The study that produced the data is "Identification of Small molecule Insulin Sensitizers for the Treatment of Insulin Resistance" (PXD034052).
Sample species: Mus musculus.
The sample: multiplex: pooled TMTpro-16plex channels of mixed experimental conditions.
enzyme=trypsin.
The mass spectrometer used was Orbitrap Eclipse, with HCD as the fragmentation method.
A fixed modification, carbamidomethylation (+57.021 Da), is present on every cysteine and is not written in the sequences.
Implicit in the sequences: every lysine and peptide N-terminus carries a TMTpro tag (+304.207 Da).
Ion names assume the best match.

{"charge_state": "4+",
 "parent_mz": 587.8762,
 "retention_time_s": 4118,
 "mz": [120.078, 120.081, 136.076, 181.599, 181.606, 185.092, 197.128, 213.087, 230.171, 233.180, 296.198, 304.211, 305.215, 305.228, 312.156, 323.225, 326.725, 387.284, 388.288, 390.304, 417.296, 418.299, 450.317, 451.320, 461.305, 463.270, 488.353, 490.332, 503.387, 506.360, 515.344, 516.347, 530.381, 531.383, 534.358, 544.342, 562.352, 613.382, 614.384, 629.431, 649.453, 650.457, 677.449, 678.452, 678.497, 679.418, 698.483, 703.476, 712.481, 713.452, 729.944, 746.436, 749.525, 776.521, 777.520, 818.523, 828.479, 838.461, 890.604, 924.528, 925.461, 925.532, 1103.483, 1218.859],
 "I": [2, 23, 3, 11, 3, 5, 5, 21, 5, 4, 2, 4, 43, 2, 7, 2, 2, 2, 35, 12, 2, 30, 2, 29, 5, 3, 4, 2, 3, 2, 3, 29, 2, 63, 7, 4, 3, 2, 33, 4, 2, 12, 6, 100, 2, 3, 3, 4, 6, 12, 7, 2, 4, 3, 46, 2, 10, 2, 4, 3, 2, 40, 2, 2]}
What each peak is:
- y(1), 451.320
- y(2), 614.384
- y(3), 713.452
- y(4), 828.479
- y(5), 925.532
- y(5)++, 463.270
- y(6)++, 679.418
- y(7)++, 729.944
- b(1), 418.299
- b(2), 531.383
- b(3), 678.452
- b(4), 777.520
- b(5), 890.604
- b(7)++, 712.481
- b(9)++, 818.523
- b(7)-H2O++, 703.476
- a(1), 390.304
- a(2), 503.387
- a(3), 650.457
- a(4), 749.525
- internal PD-CO, 185.092
- internal PD, 213.087
- internal PDV, 312.156
- internal TK-CO, 506.360
- internal TK-H2O, 516.347
- internal TK, 534.358
- internal TKPD, 746.436
- immonium F, 120.081
- immonium Y, 136.076
- intact tag, 305.215
ID: ILFVITKPDVYK
Estimated confidence: near certain
Mods: only the fixed ones | Precursor error: +2.4 ppm | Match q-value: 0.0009 | From protein: Nascent polypeptide-associated complex subunit alpha (Naca, Q60817) | Protein positions: 102-113 | Observed mass: 2347.476 Da | Order taken from the database: none